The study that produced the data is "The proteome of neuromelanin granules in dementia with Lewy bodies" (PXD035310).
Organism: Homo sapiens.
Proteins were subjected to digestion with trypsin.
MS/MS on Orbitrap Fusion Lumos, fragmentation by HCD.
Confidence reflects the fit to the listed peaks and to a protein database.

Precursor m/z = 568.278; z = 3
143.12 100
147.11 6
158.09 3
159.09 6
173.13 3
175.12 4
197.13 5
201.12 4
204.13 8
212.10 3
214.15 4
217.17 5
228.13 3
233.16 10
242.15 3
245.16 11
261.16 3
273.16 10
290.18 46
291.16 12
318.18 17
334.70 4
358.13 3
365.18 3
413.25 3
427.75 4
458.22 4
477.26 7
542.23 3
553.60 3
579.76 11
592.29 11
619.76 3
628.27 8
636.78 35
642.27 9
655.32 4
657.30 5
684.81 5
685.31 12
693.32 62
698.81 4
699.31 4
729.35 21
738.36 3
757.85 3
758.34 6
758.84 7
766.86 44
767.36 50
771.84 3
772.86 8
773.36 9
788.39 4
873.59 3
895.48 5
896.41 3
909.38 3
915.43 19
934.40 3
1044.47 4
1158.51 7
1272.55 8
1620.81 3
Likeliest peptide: [Carbamidomethyl]-IFINNEWHDSVSGK 80%
Fragment annotation: a1 = 143.12; y1 = 147.11; immonium W = 159.09; y2 = 204.13; internal-IN = 228.13; internal-FI-CO = 233.16; internal-FI = 261.16; a2 = 290.18; y3 = 291.16; b2 = 318.18; internal-NNE = 358.13; y7 2+ = 365.18; y8 2+ = 458.22; y5 = 477.26; y10 2+ = 579.76; y6 = 592.29; y11-NH3 2+ = 628.27; y11 2+ = 636.78; b10 2+ = 657.30; y12-NH3 2+ = 684.81; y12 2+ = 693.32; y7 = 729.35; y13-H2O 2+ = 757.85; y13-NH3 2+ = 758.34; y13-NH3 2+ isotope = 758.84; y13 2+ = 766.86; y13 2+ isotope = 767.36; b6 = 788.39; y8 = 915.43; y9 = 1044.47; y10 = 1158.51; y11 = 1272.55